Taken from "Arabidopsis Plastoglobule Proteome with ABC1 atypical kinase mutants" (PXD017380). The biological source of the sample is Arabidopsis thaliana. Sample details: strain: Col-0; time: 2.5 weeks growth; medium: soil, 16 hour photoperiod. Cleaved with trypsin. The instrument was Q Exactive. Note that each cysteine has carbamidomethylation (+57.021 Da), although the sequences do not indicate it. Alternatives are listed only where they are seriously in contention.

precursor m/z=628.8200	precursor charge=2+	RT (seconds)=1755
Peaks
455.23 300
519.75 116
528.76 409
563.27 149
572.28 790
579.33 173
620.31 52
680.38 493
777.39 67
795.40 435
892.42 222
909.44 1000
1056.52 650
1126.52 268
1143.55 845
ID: ISFNDTFKER
Est. probability: 99%
Modified residues: none
Calculated mass: 1255.6197 Da
Cleavages seen: 6 of 9
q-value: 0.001
Ion assignments:
- 455.23: y7++
- 519.75: y8-H2O++
- 528.76: y8++
- 563.27: y9-H2O++
- 572.28: y9++
- 579.33: y4
- 620.31: precursor-NH3++
- 680.38: y5
- 777.39: y6-H2O
- 795.40: y6
- 892.42: y7-NH3
- 909.44: y7
- 1056.52: y8
- 1126.52: y9-NH3
- 1143.55: y9